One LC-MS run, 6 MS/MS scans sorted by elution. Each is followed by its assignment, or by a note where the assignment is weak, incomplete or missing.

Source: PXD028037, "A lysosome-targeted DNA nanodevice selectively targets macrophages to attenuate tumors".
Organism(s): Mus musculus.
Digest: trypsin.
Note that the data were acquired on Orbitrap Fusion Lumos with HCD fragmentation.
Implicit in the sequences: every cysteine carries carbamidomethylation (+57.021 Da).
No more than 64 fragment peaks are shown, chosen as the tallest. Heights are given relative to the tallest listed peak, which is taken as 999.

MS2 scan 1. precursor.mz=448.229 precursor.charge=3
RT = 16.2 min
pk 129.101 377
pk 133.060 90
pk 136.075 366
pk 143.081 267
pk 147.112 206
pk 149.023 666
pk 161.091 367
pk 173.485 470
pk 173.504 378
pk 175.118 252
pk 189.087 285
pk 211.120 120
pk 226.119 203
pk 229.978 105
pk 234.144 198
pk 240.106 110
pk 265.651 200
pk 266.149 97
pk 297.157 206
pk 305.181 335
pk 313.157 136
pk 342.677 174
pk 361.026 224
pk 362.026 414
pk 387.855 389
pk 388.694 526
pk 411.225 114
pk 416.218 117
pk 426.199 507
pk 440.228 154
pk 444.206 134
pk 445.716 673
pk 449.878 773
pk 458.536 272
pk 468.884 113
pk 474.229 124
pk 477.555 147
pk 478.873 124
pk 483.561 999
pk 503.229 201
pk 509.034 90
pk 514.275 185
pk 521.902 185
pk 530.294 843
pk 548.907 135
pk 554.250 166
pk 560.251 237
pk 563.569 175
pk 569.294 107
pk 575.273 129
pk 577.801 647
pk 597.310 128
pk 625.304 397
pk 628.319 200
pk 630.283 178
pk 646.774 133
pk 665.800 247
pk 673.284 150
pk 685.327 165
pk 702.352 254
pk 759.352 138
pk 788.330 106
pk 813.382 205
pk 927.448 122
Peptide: STARPN[Deamidated]GQPQASK
Confidence in the match: 99%
Fragment matches:
pk 129.101 377 (y(1)-18)
pk 133.060 90 (unknown)
pk 136.075 366 (unknown)
pk 143.081 267 (unknown)
pk 147.112 206 (y(1))
pk 149.023 666 (unknown)
pk 161.091 367 (a(2))
pk 173.485 470 (unknown)
pk 173.504 378 (unknown)
pk 175.118 252 (unknown)
pk 189.087 285 (b(2))
pk 211.120 120 (unknown)
pk 226.119 203 (unknown)
pk 229.978 105 (unknown)
pk 234.144 198 (y(2))
pk 240.106 110 (unknown)
pk 265.651 200 (y(5)^2)
pk 266.149 97 (unknown)
pk 297.157 206 (internal-PQA)
pk 305.181 335 (y(3))
pk 313.157 136 (unknown)
pk 342.677 174 (unknown)
pk 361.026 224 (unknown)
pk 362.026 414 (unknown)
pk 387.855 389 (unknown)
pk 388.694 526 (unknown)
pk 411.225 114 (unknown)
pk 416.218 117 (b(4))
pk 426.199 507 (unknown)
pk 440.228 154 (unknown)
pk 444.206 134 (unknown)
pk 445.716 673 (unknown)
pk 449.878 773 (unknown)
pk 458.536 272 (unknown)
pk 468.884 113 (unknown)
pk 474.229 124 (unknown)
pk 477.555 147 (unknown)
pk 478.873 124 (unknown)
pk 483.561 999 (unknown)
pk 503.229 201 (unknown)
pk 509.034 90 (unknown)
pk 514.275 185 (unknown)
pk 521.902 185 (unknown)
pk 530.294 843 (y(5))
pk 548.907 135 (unknown)
pk 554.250 166 (unknown)
pk 560.251 237 (unknown)
pk 563.569 175 (unknown)
pk 569.294 107 (y(11)-17^2)
pk 575.273 129 (unknown)
pk 577.801 647 (y(11)^2)
pk 597.310 128 (unknown)
pk 625.304 397 (unknown)
pk 628.319 200 (y(12)^2)
pk 630.283 178 (unknown)
pk 646.774 133 (unknown)
pk 665.800 247 (unknown)
pk 673.284 150 (unknown)
pk 685.327 165 (b(7))
pk 702.352 254 (unknown)
pk 759.352 138 (unknown)
pk 788.330 106 (unknown)
pk 813.382 205 (b(8))
pk 927.448 122 (y(9))

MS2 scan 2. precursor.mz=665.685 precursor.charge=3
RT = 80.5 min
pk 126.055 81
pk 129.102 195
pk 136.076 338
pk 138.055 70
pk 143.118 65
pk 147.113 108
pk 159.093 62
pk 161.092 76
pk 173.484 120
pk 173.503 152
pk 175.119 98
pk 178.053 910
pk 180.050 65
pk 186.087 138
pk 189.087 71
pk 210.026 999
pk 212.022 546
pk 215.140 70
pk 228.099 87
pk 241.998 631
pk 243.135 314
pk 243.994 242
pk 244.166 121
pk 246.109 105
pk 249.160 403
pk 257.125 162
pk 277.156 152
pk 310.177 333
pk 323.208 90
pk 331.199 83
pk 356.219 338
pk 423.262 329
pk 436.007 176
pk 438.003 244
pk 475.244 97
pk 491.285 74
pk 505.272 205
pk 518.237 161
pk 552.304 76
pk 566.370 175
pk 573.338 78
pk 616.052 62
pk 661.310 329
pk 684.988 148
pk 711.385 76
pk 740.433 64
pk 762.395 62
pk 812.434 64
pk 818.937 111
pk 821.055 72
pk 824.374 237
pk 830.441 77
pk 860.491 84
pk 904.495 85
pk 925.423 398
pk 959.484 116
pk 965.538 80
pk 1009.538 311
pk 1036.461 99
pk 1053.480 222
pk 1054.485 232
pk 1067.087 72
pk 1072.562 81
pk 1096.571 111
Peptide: STGILEQGLSPGDSSPPKPK
Confidence in the match: 90%
Fragment matches:
pk 126.055 81 (unknown)
pk 129.102 195 (y(1)-18)
pk 136.076 338 (unknown)
pk 138.055 70 (unknown)
pk 143.118 65 (unknown)
pk 147.113 108 (y(1))
pk 159.093 62 (unknown)
pk 161.092 76 (a(2))
pk 173.484 120 (unknown)
pk 173.503 152 (unknown)
pk 175.119 98 (unknown)
pk 178.053 910 (unknown)
pk 180.050 65 (unknown)
pk 186.087 138 (unknown)
pk 189.087 71 (b(2))
pk 210.026 999 (unknown)
pk 212.022 546 (unknown)
pk 215.140 70 (unknown)
pk 228.099 87 (b(3)-18)
pk 241.998 631 (unknown)
pk 243.135 314 (unknown)
pk 243.994 242 (unknown)
pk 244.166 121 (y(2))
pk 246.109 105 (b(3))
pk 249.160 403 (unknown)
pk 257.125 162 (unknown)
pk 277.156 152 (unknown)
pk 310.177 333 (unknown)
pk 323.208 90 (unknown)
pk 331.199 83 (unknown)
pk 356.219 338 (unknown)
pk 423.262 329 (unknown)
pk 436.007 176 (unknown)
pk 438.003 244 (unknown)
pk 475.244 97 (unknown)
pk 491.285 74 (unknown)
pk 505.272 205 (y(10)^2)
pk 518.237 161 (unknown)
pk 552.304 76 (unknown)
pk 566.370 175 (y(5))
pk 573.338 78 (unknown)
pk 616.052 62 (unknown)
pk 661.310 329 (unknown)
pk 684.988 148 (unknown)
pk 711.385 76 (unknown)
pk 740.433 64 (y(7))
pk 762.395 62 (y(15)^2)
pk 812.434 64 (unknown)
pk 818.937 111 (y(16)^2)
pk 821.055 72 (unknown)
pk 824.374 237 (unknown)
pk 830.441 77 (unknown)
pk 860.491 84 (unknown)
pk 904.495 85 (unknown)
pk 925.423 398 (unknown)
pk 959.484 116 (unknown)
pk 965.538 80 (unknown)
pk 1009.538 311 (y(10))
pk 1036.461 99 (unknown)
pk 1053.480 222 (unknown)
pk 1054.485 232 (unknown)
pk 1067.087 72 (unknown)
pk 1072.562 81 (unknown)
pk 1096.571 111 (y(11))

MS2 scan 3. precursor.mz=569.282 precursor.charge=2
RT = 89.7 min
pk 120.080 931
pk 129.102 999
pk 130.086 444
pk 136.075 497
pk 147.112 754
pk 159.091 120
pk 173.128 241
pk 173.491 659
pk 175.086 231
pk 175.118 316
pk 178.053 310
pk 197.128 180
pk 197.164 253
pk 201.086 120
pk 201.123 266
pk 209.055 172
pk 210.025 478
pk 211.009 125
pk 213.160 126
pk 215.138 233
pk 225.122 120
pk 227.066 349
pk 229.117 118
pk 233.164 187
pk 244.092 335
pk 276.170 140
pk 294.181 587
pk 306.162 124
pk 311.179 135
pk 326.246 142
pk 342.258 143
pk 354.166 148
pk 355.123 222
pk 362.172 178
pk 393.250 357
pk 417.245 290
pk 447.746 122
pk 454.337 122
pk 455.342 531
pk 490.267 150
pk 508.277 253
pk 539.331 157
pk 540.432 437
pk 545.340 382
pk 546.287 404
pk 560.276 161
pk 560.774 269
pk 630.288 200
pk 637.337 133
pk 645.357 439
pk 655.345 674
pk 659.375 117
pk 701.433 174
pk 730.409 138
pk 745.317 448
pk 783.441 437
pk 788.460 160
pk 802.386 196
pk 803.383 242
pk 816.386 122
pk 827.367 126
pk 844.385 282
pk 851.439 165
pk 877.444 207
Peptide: no peptide assigned

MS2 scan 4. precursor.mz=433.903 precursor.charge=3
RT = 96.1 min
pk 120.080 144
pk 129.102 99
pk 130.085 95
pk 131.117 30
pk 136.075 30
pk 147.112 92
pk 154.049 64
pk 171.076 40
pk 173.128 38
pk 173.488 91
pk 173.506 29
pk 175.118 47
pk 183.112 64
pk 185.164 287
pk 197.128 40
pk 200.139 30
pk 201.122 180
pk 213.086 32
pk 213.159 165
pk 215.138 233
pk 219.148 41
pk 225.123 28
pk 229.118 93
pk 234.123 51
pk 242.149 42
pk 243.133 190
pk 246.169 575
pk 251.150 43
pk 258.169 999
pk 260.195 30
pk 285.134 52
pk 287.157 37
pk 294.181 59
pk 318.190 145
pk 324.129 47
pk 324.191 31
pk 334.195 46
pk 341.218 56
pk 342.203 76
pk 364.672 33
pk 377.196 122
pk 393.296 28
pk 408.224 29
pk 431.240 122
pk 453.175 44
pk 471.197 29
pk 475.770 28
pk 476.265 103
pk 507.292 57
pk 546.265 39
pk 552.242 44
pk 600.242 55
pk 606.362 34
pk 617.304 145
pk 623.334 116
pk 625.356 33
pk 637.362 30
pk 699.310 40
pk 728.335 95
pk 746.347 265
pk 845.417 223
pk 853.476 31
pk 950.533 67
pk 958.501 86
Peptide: IQ[Deamidated]VLVEADHFK
Confidence in the match: 95%
Fragment matches:
pk 120.080 144 (imm(F))
pk 129.102 99 (y(1)-18)
pk 130.085 95 (y(1)-17)
pk 131.117 30 (unknown)
pk 136.075 30 (unknown)
pk 147.112 92 (y(1))
pk 154.049 64 (unknown)
pk 171.076 40 (unknown)
pk 173.128 38 (unknown)
pk 173.488 91 (unknown)
pk 173.506 29 (unknown)
pk 175.118 47 (unknown)
pk 183.112 64 (unknown)
pk 185.164 287 (unknown)
pk 197.128 40 (unknown)
pk 200.139 30 (unknown)
pk 201.122 180 (unknown)
pk 213.086 32 (unknown)
pk 213.159 165 (unknown)
pk 215.138 233 (a(2))
pk 219.148 41 (unknown)
pk 225.123 28 (b(2)-18)
pk 229.118 93 (unknown)
pk 234.123 51 (unknown)
pk 242.149 42 (unknown)
pk 243.133 190 (b(2))
pk 246.169 575 (unknown)
pk 251.150 43 (unknown)
pk 258.169 999 (unknown)
pk 260.195 30 (unknown)
pk 285.134 52 (unknown)
pk 287.157 37 (unknown)
pk 294.181 59 (y(2))
pk 318.190 145 (unknown)
pk 324.129 47 (internal-ADH)
pk 324.191 31 (b(3)-18)
pk 334.195 46 (unknown)
pk 341.218 56 (unknown)
pk 342.203 76 (b(3))
pk 364.672 33 (y(6)-18^2)
pk 377.196 122 (unknown)
pk 393.296 28 (unknown)
pk 408.224 29 (unknown)
pk 431.240 122 (y(3))
pk 453.175 44 (internal-EADH)
pk 471.197 29 (internal-ADHF)
pk 475.770 28 (unknown)
pk 476.265 103 (unknown)
pk 507.292 57 (unknown)
pk 546.265 39 (y(4))
pk 552.242 44 (unknown)
pk 600.242 55 (unknown)
pk 606.362 34 (unknown)
pk 617.304 145 (y(5))
pk 623.334 116 (unknown)
pk 625.356 33 (unknown)
pk 637.362 30 (unknown)
pk 699.310 40 (unknown)
pk 728.335 95 (y(6)-18)
pk 746.347 265 (y(6))
pk 845.417 223 (y(7))
pk 853.476 31 (unknown)
pk 950.533 67 (unknown)
pk 958.501 86 (y(8))

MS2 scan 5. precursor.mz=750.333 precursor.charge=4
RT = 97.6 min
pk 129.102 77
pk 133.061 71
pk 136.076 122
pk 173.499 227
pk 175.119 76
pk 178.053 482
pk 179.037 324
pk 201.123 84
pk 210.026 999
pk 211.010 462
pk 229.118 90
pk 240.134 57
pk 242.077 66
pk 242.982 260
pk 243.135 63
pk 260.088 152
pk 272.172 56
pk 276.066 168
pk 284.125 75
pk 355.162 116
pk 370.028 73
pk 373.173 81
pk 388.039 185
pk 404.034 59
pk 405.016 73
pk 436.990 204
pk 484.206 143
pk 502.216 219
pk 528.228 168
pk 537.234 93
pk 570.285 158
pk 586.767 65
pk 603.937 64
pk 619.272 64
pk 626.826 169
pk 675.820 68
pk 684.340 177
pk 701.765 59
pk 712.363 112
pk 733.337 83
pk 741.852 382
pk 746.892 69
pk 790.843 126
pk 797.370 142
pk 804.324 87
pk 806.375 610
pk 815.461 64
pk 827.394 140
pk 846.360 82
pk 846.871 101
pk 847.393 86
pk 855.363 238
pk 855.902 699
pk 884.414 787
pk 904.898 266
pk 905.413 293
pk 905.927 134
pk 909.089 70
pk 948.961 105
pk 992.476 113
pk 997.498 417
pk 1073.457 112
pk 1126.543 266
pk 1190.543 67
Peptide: DCVEKDGLSSVVEDDLATEHRAS[Phospho]TER
Confidence in the match: 50%
Also possible: DCVEKDGLSSVVEDDLAT[Phospho]EHRASTER 25%; DCVEKDGLSSVVEDDLATEHRAST[Phospho]ER 15%
Localization is not certain.
Fragment matches (best match):
pk 129.102 77 (unknown)
pk 133.061 71 (unknown)
pk 136.076 122 (unknown)
pk 173.499 227 (unknown)
pk 175.119 76 (y(1))
pk 178.053 482 (unknown)
pk 179.037 324 (unknown)
pk 201.123 84 (unknown)
pk 210.026 999 (unknown)
pk 211.010 462 (unknown)
pk 229.118 90 (unknown)
pk 240.134 57 (unknown)
pk 242.077 66 (unknown)
pk 242.982 260 (unknown)
pk 243.135 63 (unknown)
pk 260.088 152 (unknown)
pk 272.172 56 (unknown)
pk 276.066 168 (b(2))
pk 284.125 75 (unknown)
pk 355.162 116 (internal-EKD-18)
pk 370.028 73 (unknown)
pk 373.173 81 (internal-EKD)
pk 388.039 185 (unknown)
pk 404.034 59 (unknown)
pk 405.016 73 (unknown)
pk 436.990 204 (unknown)
pk 484.206 143 (unknown)
pk 502.216 219 (unknown)
pk 528.228 168 (unknown)
pk 537.234 93 (b(10)-18^2)
pk 570.285 158 (y(10)-98^2)
pk 586.767 65 (b(11)-18^2)
pk 603.937 64 (unknown)
pk 619.272 64 (y(10)^2)
pk 626.826 169 (y(11)-98^2)
pk 675.820 68 (y(11)^2)
pk 684.340 177 (y(12)-98^2)
pk 701.765 59 (unknown)
pk 712.363 112 (unknown)
pk 733.337 83 (unknown)
pk 741.852 382 (y(13)-98^2)
pk 746.892 69 (unknown)
pk 790.843 126 (y(13)^2)
pk 797.370 142 (unknown)
pk 804.324 87 (b(7))
pk 806.375 610 (y(14)-98^2)
pk 815.461 64 (unknown)
pk 827.394 140 (unknown)
pk 846.360 82 (y(14)-18^2)
pk 846.871 101 (unknown)
pk 847.393 86 (unknown)
pk 855.363 238 (y(14)^2)
pk 855.902 699 (unknown)
pk 884.414 787 (unknown)
pk 904.898 266 (y(15)^2)
pk 905.413 293 (unknown)
pk 905.927 134 (unknown)
pk 909.089 70 (unknown)
pk 948.961 105 (y(17)-98^2)
pk 992.476 113 (y(18)-98^2)
pk 997.498 417 (unknown)
pk 1073.457 112 (b(10)-18)
pk 1126.543 266 (unknown)
pk 1190.543 67 (b(11))

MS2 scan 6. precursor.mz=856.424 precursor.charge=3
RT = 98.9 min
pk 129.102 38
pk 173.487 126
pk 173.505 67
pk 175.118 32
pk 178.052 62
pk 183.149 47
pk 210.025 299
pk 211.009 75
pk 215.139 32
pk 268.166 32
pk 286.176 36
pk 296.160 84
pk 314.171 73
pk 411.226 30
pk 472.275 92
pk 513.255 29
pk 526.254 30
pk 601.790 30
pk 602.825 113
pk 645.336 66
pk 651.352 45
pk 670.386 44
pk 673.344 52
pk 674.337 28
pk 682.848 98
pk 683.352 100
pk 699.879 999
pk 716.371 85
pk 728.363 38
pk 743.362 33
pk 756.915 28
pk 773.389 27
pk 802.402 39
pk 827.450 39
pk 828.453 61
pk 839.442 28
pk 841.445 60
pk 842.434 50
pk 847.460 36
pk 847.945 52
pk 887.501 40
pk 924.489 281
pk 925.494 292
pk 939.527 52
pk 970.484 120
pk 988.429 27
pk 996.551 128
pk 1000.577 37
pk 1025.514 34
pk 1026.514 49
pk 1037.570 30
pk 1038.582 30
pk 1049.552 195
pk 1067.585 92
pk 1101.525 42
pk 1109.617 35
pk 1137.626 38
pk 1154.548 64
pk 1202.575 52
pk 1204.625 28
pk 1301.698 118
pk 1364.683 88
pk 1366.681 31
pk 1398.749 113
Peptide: KPQESSAIEMTPIEADYSWQKK picked at isotope +1
Confidence in the match: 90%
Fragment matches:
pk 129.102 38 (y(1)-18)
pk 173.487 126 (unknown)
pk 173.505 67 (unknown)
pk 175.118 32 (unknown)
pk 178.052 62 (unknown)
pk 183.149 47 (unknown)
pk 210.025 299 (unknown)
pk 211.009 75 (unknown)
pk 215.139 32 (unknown)
pk 268.166 32 (unknown)
pk 286.176 36 (unknown)
pk 296.160 84 (unknown)
pk 314.171 73 (unknown)
pk 411.226 30 (unknown)
pk 472.275 92 (unknown)
pk 513.255 29 (y(8)^2)
pk 526.254 30 (unknown)
pk 601.790 30 (b(11)^2)
pk 602.825 113 (unknown)
pk 645.336 66 (unknown)
pk 651.352 45 (unknown)
pk 670.386 44 (unknown)
pk 673.344 52 (unknown)
pk 674.337 28 (y(11)-17^2)
pk 682.848 98 (y(11)^2)
pk 683.352 100 (y(11)^2 13C)
pk 699.879 999 (unknown)
pk 716.371 85 (unknown)
pk 728.363 38 (b(7))
pk 743.362 33 (unknown)
pk 756.915 28 (unknown)
pk 773.389 27 (unknown)
pk 802.402 39 (unknown)
pk 827.450 39 (unknown)
pk 828.453 61 (unknown)
pk 839.442 28 (y(6))
pk 841.445 60 (b(8))
pk 842.434 50 (unknown)
pk 847.460 36 (unknown)
pk 847.945 52 (unknown)
pk 887.501 40 (unknown)
pk 924.489 281 (unknown)
pk 925.494 292 (unknown)
pk 939.527 52 (unknown)
pk 970.484 120 (b(9))
pk 988.429 27 (unknown)
pk 996.551 128 (unknown)
pk 1000.577 37 (unknown)
pk 1025.514 34 (y(8))
pk 1026.514 49 (y(8) 13C)
pk 1037.570 30 (unknown)
pk 1038.582 30 (unknown)
pk 1049.552 195 (unknown)
pk 1067.585 92 (unknown)
pk 1101.525 42 (b(10))
pk 1109.617 35 (unknown)
pk 1137.626 38 (unknown)
pk 1154.548 64 (y(9))
pk 1202.575 52 (b(11))
pk 1204.625 28 (unknown)
pk 1301.698 118 (unknown)
pk 1364.683 88 (y(11))
pk 1366.681 31 (unknown)
pk 1398.749 113 (unknown)